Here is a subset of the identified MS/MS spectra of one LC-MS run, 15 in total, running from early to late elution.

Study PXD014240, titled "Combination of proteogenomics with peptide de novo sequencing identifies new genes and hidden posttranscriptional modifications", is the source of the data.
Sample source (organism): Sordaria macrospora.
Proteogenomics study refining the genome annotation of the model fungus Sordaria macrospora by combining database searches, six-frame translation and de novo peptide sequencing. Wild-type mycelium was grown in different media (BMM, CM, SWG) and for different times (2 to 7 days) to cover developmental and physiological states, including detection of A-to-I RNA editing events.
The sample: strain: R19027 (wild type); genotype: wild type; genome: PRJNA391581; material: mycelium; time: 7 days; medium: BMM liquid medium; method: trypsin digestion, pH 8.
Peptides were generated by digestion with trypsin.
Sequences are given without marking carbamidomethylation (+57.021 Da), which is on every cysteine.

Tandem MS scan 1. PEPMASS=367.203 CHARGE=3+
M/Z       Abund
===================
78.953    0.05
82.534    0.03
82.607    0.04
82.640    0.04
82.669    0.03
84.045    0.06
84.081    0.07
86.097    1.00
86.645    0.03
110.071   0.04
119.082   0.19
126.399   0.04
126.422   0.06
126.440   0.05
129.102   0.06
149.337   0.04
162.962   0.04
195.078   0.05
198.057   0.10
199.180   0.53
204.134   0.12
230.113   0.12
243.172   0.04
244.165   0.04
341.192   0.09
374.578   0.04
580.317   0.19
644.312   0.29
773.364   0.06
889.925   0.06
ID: LITQGM(+15.99)VHGK 90%
Chemical formula: C47H82N14O14S | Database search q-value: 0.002 | Protein match: leucine--tRNA ligase (SMACR_02658, A0A8S9A836) | Order not shown by the fragments: L1-Q4, G5-V7, G9-K10
Identified fragments:
204.13: y2
341.19: y3
644.31: y6
129.10: y1-H2O
580.32: y6-CH4SO
199.18: a2
230.11: int. TQ
84.05: Imm-Q-NH3
84.08: Imm-K-NH3
86.10: Imm-L/I
110.07: Imm-H

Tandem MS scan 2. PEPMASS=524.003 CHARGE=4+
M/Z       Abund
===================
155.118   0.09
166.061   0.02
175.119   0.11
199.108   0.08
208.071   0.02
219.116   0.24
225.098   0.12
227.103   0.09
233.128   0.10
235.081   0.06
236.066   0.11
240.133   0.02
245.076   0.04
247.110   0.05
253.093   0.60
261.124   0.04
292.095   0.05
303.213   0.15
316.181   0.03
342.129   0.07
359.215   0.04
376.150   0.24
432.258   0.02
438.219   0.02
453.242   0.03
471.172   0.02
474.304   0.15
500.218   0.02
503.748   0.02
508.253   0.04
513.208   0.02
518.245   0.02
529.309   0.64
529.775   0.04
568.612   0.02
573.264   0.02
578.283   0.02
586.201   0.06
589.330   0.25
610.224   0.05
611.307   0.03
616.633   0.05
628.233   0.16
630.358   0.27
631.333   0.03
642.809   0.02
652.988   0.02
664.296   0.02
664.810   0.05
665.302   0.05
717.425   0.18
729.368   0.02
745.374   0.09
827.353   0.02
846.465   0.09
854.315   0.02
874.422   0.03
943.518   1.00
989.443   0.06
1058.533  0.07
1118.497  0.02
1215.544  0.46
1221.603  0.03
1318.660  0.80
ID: M(+15.99)VGSM(+15.99)VKLPEDEDTPEKR 99%
Chemical formula: C86H145N23O33S2 | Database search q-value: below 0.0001 | Protein match: Calcium-binding protein NCS-1 (SMACR_01765, A0A8S9A6N4) | Order not shown by the fragments: M1-V2, G3-K7
Identified fragments:
175.12: y1
303.21: y2
432.26: y3
529.31: y4
630.36: y5
745.37: y6
874.42: y7
989.44: y8
1118.50: y9
1215.54: y10
664.81: y11²⁺
247.11: b2
240.13: b3-CH4SO
573.26: b6-CH4SO
219.12: a2
292.10: int. GSM(+15.99)
342.13: int. PED
471.17: int. PEDE
586.20: int. PEDED
Probable second peptide in the scan: DHPYDPEKDSVLR/3 at m/z 524.25, with b2 253.09, y4 474.30, b4 513.21, y5 589.33, b5 628.23, y6 717.43, y7 846.47, y8 943.52, y10 1221.60, y11 1318.66

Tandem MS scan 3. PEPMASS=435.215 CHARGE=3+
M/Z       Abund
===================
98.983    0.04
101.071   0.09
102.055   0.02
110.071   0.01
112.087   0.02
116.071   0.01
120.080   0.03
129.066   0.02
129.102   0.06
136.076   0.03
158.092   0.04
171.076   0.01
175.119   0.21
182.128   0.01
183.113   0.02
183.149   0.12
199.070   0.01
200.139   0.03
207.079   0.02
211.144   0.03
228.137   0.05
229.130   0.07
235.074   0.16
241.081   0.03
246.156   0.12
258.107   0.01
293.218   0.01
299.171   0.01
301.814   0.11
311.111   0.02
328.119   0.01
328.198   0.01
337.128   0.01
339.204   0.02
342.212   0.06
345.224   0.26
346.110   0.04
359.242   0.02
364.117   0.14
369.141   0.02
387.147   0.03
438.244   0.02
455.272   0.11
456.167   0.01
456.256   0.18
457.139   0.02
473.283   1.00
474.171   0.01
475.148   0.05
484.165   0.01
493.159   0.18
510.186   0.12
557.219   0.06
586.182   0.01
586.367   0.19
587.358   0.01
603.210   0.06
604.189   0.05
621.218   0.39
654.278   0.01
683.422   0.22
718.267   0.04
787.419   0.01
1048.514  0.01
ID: M(+15.99)SEEQPLQVAR 99%
Chemical formula: C53H90N16O20S | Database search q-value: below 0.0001 | Protein match: 26S proteasome regulatory subunit 7 homolog (SMACR_00604, A0A8S8ZNW1) | Order not shown by the fragments: M1-S2
Identified fragments:
175.12: y1
246.16: y2
345.22: y3
473.28: y4
586.37: y5
683.42: y6
342.21: y6²⁺
235.07: b2
364.12: b3
493.16: b4
621.22: b5
718.27: b6
158.09: y1-NH3
229.13: y2-NH3
328.20: y3-NH3
455.27: y4-H2O
456.26: y4-NH3
171.08: b2-CH4SO
346.11: b3-H2O
475.15: b4-H2O
557.22: b5-CH4SO
603.21: b5-H2O
604.19: b5-NH3
207.08: a2
183.15: int. PL-CO
211.14: int. PL
258.11: int. EQ
299.17: int. QVA
339.20: int. QPL
101.07: Imm-Q
102.06: Imm-E
112.09: Imm-R-NH3

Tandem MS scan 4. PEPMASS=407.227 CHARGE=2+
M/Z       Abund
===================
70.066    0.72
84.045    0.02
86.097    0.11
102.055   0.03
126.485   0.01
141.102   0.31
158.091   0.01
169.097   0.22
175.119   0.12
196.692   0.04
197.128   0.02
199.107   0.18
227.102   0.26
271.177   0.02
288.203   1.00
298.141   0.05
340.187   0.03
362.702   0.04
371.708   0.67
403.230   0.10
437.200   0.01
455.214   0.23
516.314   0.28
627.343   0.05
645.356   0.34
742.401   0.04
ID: APELDIR 99%
Chemical formula: C35H60N10O12 | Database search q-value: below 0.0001 | Protein match: DUF7587 domain-containing protein (SMACR_09404, A0A8S8ZHV4) | Order not shown by the fragments: none
Identified fragments:
175.12: y1
288.20: y2
403.23: y3
516.31: y4
645.36: y5
371.71: y6²⁺
169.10: b2
298.14: b3
158.09: y1-NH3
271.18: y2-NH3
627.34: y5-H2O
362.70: y6-H2O²⁺
141.10: a2
199.11: int. PE-CO
227.10: int. PE
340.19: int. PEL
455.21: int. PELD
70.07: Imm-P
84.05: Imm-E-H2O
86.10: Imm-L/I
102.06: Imm-E

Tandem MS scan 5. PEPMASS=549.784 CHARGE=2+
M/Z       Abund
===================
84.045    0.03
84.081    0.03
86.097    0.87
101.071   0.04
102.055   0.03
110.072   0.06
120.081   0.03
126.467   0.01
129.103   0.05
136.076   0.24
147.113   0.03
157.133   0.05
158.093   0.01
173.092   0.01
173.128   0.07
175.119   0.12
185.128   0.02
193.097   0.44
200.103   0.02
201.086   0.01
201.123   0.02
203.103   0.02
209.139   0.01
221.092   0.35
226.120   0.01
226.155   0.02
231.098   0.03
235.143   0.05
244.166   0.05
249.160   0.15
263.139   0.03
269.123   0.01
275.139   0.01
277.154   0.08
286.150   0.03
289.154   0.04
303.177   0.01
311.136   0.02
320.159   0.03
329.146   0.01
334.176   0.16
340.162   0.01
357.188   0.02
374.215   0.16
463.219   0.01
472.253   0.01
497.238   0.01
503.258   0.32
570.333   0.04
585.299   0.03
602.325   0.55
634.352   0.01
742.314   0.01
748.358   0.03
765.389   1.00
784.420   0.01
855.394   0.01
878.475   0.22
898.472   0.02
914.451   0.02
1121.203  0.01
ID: GYIYVEAQR 99%
Chemical formula: C50H75N13O15 | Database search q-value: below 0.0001 | Protein match: Transcription elongation factor SPT5 (SMACR_07456, A0A8S8ZBN5) | Order not shown by the fragments: G1-Y2
Identified fragments:
175.12: y1
303.18: y2
374.22: y3
503.26: y4
602.33: y5
765.39: y6
878.48: y7
221.09: b2
334.18: b3
497.24: b4
158.09: y1-NH3
286.15: y2-NH3
357.19: y3-NH3
585.30: y5-NH3
748.36: y6-NH3
193.10: a2
173.09: int. EA-CO
200.10: int. AQ
201.09: int. EA
235.14: int. YV-CO
249.16: int. YI-CO
263.14: int. YV
277.15: int. YI
311.14: int. EAQ-H2O
329.15: int. EAQ
463.22: int. YVEA
84.05: Imm-E-H2O
86.10: Imm-L/I
101.07: Imm-Q
102.06: Imm-E
136.08: Imm-Y

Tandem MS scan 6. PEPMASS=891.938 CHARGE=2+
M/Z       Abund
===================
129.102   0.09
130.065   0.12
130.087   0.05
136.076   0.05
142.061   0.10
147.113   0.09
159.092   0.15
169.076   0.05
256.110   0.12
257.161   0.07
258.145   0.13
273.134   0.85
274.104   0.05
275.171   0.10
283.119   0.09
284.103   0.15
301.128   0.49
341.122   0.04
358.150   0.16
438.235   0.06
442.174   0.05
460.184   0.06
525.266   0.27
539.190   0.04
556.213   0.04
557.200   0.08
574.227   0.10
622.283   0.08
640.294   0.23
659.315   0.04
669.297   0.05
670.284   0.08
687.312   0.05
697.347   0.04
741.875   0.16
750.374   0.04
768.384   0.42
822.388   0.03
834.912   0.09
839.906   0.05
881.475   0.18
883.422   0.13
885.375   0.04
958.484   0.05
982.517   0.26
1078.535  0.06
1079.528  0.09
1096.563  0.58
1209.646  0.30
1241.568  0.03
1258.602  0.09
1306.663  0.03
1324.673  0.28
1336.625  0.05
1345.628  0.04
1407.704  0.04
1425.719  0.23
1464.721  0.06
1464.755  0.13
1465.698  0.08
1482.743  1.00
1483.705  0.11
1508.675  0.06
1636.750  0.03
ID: NWGTDINTIKDSYQK 99%
Chemical formula: C78H119N21O27 | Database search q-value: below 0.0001 | Protein match: Glutamate pyruvate transaminase (SMACR_06144, A0A8S8ZJI5) | Order not shown by the fragments: none
Identified fragments:
147.11: y1
275.17: y2
438.24: y3
525.27: y4
640.29: y5
768.38: y6
881.48: y7
982.52: y8
1096.56: y9
1209.65: y10
1324.67: y11
1425.72: y12
1482.74: y13
741.88: y13²⁺
834.91: y14²⁺
301.13: b2
358.15: b3
574.23: b5
687.31: b6
1258.60: b11
1345.63: b12
1636.75: b14
129.10: y1-H2O
130.09: y1-NH3
257.16: y2-H2O
258.15: y2-NH3
622.28: y5-H2O
750.37: y6-H2O
1079.53: y9-NH3
1306.66: y11-H2O
1407.70: y12-H2O
1464.72: y13-H2O
1465.70: y13-NH3
283.12: b2-H2O
284.10: b2-NH3
341.12: b3-NH3
442.17: b4-NH3
556.21: b5-H2O
557.20: b5-NH3
669.30: b6-H2O
670.28: b6-NH3
885.38: b8-NH3
1241.57: b11-NH3
273.13: a2
659.32: a6
883.42: precursor-NH3²⁺
274.10: int. GTD
460.18: int. WGTD
136.08: Imm-Y
159.09: Imm-W

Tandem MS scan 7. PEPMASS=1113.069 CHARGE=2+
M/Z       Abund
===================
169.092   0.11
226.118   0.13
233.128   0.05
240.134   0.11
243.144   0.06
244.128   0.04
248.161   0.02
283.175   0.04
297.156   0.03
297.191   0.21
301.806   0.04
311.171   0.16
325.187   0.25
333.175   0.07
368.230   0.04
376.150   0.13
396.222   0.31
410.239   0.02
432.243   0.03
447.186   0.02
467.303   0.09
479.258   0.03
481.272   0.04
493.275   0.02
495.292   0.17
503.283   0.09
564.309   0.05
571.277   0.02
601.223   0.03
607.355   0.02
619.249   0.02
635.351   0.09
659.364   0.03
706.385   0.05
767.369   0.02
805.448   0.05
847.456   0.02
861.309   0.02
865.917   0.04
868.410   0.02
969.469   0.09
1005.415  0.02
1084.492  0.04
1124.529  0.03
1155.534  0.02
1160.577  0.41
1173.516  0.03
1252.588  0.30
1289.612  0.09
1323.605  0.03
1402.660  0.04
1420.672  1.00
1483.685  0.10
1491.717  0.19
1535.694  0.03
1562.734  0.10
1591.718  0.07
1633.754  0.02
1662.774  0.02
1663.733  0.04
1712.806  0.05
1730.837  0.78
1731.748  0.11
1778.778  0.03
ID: AVPAGVPAAAPAPADTTTTTTDTK 99%
Chemical formula: C95H157N25O36 | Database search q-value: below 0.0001 | Protein match: FAD/NAD(P)-binding domain-containing protein (SMACR_08620, A0A8S8ZHC3) | Order not shown by the fragments: A1-G5, T18-D22, T23-K24
Identified fragments:
248.16: y2
767.37: y7
868.41: y8
969.47: y9
1084.49: y10
1155.53: y11
1252.59: y12
1323.61: y13
1420.67: y14
1491.72: y15
1562.73: y16
1633.75: y17
1730.84: y18
865.92: y18²⁺
396.22: b5
495.29: b6
805.45: b10
1402.66: y14-H2O
1712.81: y18-H2O
368.23: a5
226.12: int. PAG
240.13: int. PAA
311.17: int. PAAA
325.19: int. VPAG
479.26: int. PAAAPA
493.28: int. PAGVPA
Probable second peptide in the scan: GEPYDAGNMEPSESTGVAVGEK/2 at m/z 1112.49, with y3 333.18, y4 432.24, b4 447.19, y5 503.28, y7 659.36, y12 1160.58, y13 1289.61, y16 1591.72

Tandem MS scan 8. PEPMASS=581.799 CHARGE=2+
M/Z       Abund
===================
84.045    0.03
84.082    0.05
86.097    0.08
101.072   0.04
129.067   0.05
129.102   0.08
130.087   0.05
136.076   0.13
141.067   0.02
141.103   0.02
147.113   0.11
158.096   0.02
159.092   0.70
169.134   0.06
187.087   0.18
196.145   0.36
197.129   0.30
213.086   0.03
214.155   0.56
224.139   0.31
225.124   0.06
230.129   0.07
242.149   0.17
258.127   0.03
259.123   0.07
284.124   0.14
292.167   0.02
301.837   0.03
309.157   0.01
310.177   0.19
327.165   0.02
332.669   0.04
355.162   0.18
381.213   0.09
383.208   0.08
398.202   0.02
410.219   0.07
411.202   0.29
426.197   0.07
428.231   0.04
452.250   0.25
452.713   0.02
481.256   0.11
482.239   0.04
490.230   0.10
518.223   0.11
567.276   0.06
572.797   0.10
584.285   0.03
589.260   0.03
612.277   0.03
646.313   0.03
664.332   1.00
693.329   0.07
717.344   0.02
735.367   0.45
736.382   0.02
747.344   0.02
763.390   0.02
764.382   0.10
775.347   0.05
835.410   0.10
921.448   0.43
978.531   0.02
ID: QLWAPDAAYK 99%
Chemical formula: C55H79N13O15 | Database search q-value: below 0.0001 | Protein match: Xylosidase/arabinosidase (SMACR_06817, A0A8S8ZLJ4) | Order not shown by the fragments: Q1-L2
Identified fragments:
147.11: y1
310.18: y2
381.21: y3
452.25: y4
567.28: y5
664.33: y6
332.67: y6²⁺
735.37: y7
921.45: y8
242.15: b2
428.23: b3
129.10: y1-H2O
130.09: y1-NH3
292.17: y2-H2O
646.31: y6-H2O
452.71: y8-NH3²⁺
224.14: b2-H2O
225.12: b2-NH3
410.22: b3-H2O
411.20: b3-NH3
481.26: b4-H2O
482.24: b4-NH3
693.33: b6-H2O
764.38: b7-H2O
835.41: b8-H2O
101.07: a1
214.16: a2
572.80: precursor-H2O²⁺
213.09: int. PD
284.12: int. APD
355.16: int. APDA
518.22: int. PDAAY
84.05: Imm-Q-NH3
84.08: Imm-K-NH3
86.10: Imm-L/I
136.08: Imm-Y
159.09: Imm-W

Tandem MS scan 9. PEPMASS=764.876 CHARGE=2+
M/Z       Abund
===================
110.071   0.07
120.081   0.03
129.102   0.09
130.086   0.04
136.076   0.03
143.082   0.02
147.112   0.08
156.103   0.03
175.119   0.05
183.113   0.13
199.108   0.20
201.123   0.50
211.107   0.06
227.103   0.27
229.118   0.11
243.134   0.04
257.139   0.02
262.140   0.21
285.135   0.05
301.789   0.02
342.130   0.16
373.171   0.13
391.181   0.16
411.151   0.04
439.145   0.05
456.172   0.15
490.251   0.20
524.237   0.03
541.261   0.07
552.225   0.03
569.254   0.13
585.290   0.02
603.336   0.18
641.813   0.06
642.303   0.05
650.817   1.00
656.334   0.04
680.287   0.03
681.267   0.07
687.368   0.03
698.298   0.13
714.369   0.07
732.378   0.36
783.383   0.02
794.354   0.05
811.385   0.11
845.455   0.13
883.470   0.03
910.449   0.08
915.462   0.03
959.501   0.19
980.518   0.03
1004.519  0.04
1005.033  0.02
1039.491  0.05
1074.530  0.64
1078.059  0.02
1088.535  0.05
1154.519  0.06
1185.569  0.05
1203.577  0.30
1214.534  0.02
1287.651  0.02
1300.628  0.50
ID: EVPEDNIELVEDK 99%
Chemical formula: C65H105N15O27 | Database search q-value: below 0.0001 | Protein match: Translation machinery-associated protein 22 (SMACR_00465, A0A8S9A0H2) | Order not shown by the fragments: E1-V2
Identified fragments:
147.11: y1
262.14: y2
391.18: y3
490.25: y4
603.34: y5
732.38: y6
845.46: y7
959.50: y8
1074.53: y9
1203.58: y10
1300.63: y11
650.82: y11²⁺
229.12: b2
1039.49: b9
129.10: y1-H2O
130.09: y1-NH3
373.17: y3-H2O
714.37: y6-H2O
1185.57: y10-H2O
641.81: y11-H2O²⁺
642.30: y11-NH3²⁺
211.11: b2-H2O
552.23: b5-H2O
201.12: a2
199.11: int. PE-CO
227.10: int. PE
243.13: int. IE
342.13: int. PED
456.17: int. PEDN
569.25: int. PEDNI
698.30: int. PEDNIE

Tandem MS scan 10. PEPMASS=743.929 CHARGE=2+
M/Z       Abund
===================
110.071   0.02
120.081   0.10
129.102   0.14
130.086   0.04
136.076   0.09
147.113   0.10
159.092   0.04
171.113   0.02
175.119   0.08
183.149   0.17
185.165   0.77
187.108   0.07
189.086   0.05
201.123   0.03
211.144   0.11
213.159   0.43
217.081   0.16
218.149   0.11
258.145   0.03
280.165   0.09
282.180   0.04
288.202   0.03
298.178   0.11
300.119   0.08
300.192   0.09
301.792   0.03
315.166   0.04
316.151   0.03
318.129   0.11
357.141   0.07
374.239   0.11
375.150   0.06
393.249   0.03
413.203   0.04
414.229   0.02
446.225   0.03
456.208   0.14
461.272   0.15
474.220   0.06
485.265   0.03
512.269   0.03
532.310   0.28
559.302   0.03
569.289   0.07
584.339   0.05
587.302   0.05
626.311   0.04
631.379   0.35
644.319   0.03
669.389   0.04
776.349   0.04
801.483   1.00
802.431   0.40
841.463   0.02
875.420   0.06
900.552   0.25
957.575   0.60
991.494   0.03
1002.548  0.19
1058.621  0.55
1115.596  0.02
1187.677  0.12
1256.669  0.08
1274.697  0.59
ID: LVSETGVGIVASGVAK 99%
Chemical formula: C65H115N17O22 | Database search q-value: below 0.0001 | Protein match: Glutamate synthase [NADH] (SMACR_02431, A0A8S8ZNE8) | Order not shown by the fragments: L1-V2, G8-I9, G13-V14
Identified fragments:
147.11: y1
218.15: y2
374.24: y4
461.27: y5
532.31: y6
631.38: y7
801.48: y9
900.55: y10
957.58: y11
1058.62: y12
1274.70: y14
213.16: b2
300.19: b3
587.30: b6
129.10: y1-H2O
130.09: y1-NH3
201.12: y2-NH3
282.18: b3-H2O
512.27: b5-H2O
569.29: b6-H2O
185.17: a2
171.11: int. GI
187.11: int. VS
189.09: int. SE-CO
217.08: int. SE
258.15: int. TGV
300.12: int. SET-H2O
315.17: int. TGVG
316.15: int. VSE
318.13: int. SET
375.15: int. SETG

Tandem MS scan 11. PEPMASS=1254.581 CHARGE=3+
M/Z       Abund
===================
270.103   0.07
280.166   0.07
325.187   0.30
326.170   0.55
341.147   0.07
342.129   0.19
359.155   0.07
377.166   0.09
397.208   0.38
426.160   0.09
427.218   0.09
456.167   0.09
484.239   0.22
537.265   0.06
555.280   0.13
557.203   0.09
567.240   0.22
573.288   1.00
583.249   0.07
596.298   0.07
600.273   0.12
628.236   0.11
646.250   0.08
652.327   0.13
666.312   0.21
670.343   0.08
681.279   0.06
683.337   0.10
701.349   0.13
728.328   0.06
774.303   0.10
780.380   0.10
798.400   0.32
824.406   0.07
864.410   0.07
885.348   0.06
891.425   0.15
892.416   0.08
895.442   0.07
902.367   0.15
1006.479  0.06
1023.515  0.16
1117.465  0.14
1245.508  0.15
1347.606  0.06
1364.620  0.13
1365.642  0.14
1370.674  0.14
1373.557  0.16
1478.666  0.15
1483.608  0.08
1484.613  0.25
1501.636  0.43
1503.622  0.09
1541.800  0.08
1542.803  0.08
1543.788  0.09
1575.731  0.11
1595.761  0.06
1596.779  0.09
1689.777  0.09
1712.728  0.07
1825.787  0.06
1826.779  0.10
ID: EAGGEMAQQSQQQQPINPDEPQPSIETAAQPVEASA 90%
Chemical formula: C155H245N45O62S | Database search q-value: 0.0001 | Protein match: Uncharacterized protein (SMACR_04566, A0A8S9A3H8) | Order not shown by the fragments: E1-A7, S10-Q11, P15-N17, P18-E20, P21-Q22, P23-A29, P31-V32, E33-A36
Identified fragments:
377.17: y4
573.29: y6
701.35: y7
1370.67: y14
1595.76: y16
646.25: b7
774.30: b8
902.37: b9
1117.47: b11
1245.51: b12
1373.56: b13
1501.64: b14
1825.79: b17
359.16: y4-H2O
555.28: y6-H2O
683.34: y7-H2O
426.16: b5-H2O
557.20: b6-H2O
628.24: b7-H2O
885.35: b9-NH3
1483.61: b14-H2O
1484.61: b14-NH3
325.19: int. PIN
326.17: int. PVE
342.13: int. PDE
397.21: int. PVEA
427.22: int. PSIE
484.24: int. PVEAS
537.27: int. PINPD
567.24: int. PDEPQ
652.33: int. PQPSIE
666.31: int. PINPDE
1826.78: b17 iso1

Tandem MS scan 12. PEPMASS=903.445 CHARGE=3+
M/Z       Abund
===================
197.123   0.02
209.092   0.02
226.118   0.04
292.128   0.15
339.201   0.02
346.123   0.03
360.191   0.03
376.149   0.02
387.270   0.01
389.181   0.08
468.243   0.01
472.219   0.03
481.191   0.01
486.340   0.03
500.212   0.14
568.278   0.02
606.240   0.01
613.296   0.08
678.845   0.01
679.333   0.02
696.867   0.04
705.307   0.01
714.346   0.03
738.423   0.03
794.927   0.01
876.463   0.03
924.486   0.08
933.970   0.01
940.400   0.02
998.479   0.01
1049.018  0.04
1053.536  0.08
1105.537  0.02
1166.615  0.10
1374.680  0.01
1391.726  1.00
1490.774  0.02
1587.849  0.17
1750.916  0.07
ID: (-17.03)-QPYQLTEDYPVPQLEGEHDVLVR 99%
Chemical formula: C122H182N30O40 | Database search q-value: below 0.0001 | Protein match: Alcohol dehydrogenase-like N-terminal domain-containing protein (SMACR_08552, A0A8S8ZXK3) | Order not shown by the fragments: Q1-P2, Y3-Q4, E7-D8, P12-Q13, G16-E17, H18-D19, L21-R23
Identified fragments:
387.27: y3
486.34: y4
738.42: y6
924.49: y8
1053.54: y9
1166.62: y10
1391.73: y12
1490.77: y13
1587.85: y14
1750.92: y15
209.09: b2
500.21: b4
613.30: b5
714.35: b6
1374.68: y12-NH3
940.40: b8-H2O
472.22: a4
226.12: int. PQ
292.13: int. YQ
339.20: int. PQL
346.12: int. TED
360.19: int. YPV
376.15: int. DYP
389.18: int. PYQ
468.24: int. PQLE

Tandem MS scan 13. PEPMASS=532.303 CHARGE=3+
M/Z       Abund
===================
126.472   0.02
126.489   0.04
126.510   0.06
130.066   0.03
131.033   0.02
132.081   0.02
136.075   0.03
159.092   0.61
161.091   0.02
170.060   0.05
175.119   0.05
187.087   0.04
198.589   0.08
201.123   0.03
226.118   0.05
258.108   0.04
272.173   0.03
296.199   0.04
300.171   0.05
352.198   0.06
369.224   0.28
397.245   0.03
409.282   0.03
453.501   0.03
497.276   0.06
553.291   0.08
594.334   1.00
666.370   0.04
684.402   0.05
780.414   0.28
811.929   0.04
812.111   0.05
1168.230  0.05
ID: TSSLLSLIWPQPPR 90%
Chemical formula: C74H119N19O20 | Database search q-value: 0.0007 | Protein match: Uncharacterized protein (SMACR_05136, A0A8S8ZPV3) | Order not shown by the fragments: T1-I8
Identified fragments:
175.12: y1
272.17: y2
369.22: y3
497.28: y4
594.33: y5
780.41: y6
352.20: y3-NH3
258.11: b3-H2O
684.40: b7-H2O
161.09: a2
201.12: int. SL
226.12: int. PQ
300.17: int. IW
159.09: Imm-W

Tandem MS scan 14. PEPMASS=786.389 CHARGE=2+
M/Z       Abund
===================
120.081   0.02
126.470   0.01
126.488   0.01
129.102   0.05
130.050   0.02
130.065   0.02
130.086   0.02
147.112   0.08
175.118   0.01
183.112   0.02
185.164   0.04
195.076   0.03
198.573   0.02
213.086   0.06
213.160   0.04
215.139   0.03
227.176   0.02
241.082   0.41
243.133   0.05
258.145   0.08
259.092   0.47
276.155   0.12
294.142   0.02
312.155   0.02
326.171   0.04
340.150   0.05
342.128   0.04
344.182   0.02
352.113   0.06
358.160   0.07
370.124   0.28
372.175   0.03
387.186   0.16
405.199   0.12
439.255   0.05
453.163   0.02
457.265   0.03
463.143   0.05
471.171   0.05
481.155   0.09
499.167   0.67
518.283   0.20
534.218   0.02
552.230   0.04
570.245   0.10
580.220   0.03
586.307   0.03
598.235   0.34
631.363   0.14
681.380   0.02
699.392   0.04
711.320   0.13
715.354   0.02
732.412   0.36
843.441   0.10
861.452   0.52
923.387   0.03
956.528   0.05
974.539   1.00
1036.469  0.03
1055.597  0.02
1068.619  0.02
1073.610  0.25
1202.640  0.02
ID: (-17.03)-QEEEVLETLLEEK 99%
Chemical formula: C68H110N14O28 | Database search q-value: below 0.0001 | Protein match: E3 ubiquitin-protein ligase listerin (SMACR_04659, A0A8S8ZRZ2) | Order not shown by the fragments: Q1-E2
Identified fragments:
147.11: y1
276.16: y2
405.20: y3
518.28: y4
631.36: y5
732.41: y6
861.45: y7
974.54: y8
1073.61: y9
1202.64: y10
241.08: b2
370.12: b3
499.17: b4
598.24: b5
711.32: b6
129.10: y1-H2O
130.09: y1-NH3
258.15: y2-H2O
387.19: y3-H2O
843.44: y7-H2O
956.53: y8-H2O
1055.60: y9-H2O
352.11: b3-H2O
481.16: b4-H2O
580.22: b5-H2O
213.09: a2
342.13: a3
471.17: a4
185.16: int. VL-CO
213.16: int. VL
215.14: int. TL
227.18: int. LL
243.13: int. LE
259.09: int. EE
326.17: int. LET-H2O
340.15: int. EEV-H2O
344.18: int. LET
358.16: int. EEV
372.18: int. LEE
457.27: int. LETL

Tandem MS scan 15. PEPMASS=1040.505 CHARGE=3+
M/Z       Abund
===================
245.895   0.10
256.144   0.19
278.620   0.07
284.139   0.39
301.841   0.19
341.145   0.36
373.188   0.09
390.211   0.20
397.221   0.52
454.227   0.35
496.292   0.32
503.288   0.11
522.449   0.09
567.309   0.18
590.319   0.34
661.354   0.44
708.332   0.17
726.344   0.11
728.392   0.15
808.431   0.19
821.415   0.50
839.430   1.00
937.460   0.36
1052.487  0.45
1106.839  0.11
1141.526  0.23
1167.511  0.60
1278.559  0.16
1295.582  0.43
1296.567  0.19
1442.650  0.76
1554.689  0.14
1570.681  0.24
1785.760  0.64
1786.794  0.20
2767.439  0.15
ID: GSQPAGDLIPWLVSQQFQDDEFASLSGAR 90%
Chemical formula: C138H207N37O46 | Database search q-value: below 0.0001 | Protein match: RNA cytidine acetyltransferase (NAT10, A0A8S9A2K8) | Order not shown by the fragments: G1-L8, P10-V13, S14-Q15, S26-R29
Identified fragments:
390.21: y4
503.29: y5
590.32: y6
661.35: y7
808.43: y8
937.46: y9
1052.49: y10
1167.51: y11
1295.58: y12
1442.65: y13
1570.68: y14
1785.76: y16
726.34: b8
839.43: b9
373.19: y4-NH3
1278.56: y12-NH3
708.33: b8-H2O
821.42: b9-H2O
256.14: int. PW-CO
284.14: int. PW
341.15: int. PAGD
397.22: int. IPW
454.23: int. PAGDL
496.29: int. PWLV
567.31: int. PAGDLI